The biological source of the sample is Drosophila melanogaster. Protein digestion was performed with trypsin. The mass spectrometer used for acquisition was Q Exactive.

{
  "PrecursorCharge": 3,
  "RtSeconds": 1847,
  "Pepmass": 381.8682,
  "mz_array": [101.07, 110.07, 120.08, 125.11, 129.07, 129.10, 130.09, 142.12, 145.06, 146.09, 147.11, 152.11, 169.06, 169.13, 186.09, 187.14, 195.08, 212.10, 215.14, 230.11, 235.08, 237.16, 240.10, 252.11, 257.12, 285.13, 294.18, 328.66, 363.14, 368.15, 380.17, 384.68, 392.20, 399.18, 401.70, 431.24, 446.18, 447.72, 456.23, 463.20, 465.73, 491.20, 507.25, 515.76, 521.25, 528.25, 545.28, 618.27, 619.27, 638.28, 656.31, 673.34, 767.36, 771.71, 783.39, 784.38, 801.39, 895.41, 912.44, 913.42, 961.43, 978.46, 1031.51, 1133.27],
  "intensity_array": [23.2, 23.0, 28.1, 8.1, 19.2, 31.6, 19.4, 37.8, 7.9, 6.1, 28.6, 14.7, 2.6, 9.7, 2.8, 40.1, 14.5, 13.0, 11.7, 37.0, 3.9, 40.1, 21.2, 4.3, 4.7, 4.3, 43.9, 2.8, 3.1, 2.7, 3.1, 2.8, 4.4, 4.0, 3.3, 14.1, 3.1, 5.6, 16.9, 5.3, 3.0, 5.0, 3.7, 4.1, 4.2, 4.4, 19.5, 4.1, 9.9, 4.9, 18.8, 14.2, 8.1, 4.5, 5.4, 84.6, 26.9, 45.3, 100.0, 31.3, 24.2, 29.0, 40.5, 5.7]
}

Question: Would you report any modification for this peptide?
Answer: No, none to report.

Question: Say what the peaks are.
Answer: 147.11 [y1 +K] | 294.18 [y2 +F] | 431.24 [y3 +H] | 545.28 [y4 +N] | 673.34 [y5 +Q] | 515.76 [y8^2+ +TQQ] | 215.14 [b2 +LT] | 129.10 [y1-H2O] | 130.09 [y1-NH3] | 528.25 [y4-NH3] | 656.31 [y5-NH3] | 328.66 [y5-NH3^2+] | 784.38 [y6-NH3] | 912.44 [y7-NH3] | 507.25 [y8-NH3^2+] | 187.14 [a2] | 212.10 [int. TQ-H2O] | 230.11 [int. TQ] | 252.11 [int. NH] | 257.12 [int. QQ] | 285.13 [int. HF] | 380.17 [int. QNH] | 399.18 [int. NHF] | 101.07 [Imm-Q] | 110.07 [Imm-H] | 120.08 [Imm-F]

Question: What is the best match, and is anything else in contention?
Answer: LTQQQNHFK
Conf.: 0.99

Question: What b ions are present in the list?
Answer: b2.

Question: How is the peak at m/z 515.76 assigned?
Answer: What appears at m/z 515.76 is y8^2+, namely the last 8 residues (TQQQNHFK), charge 2+.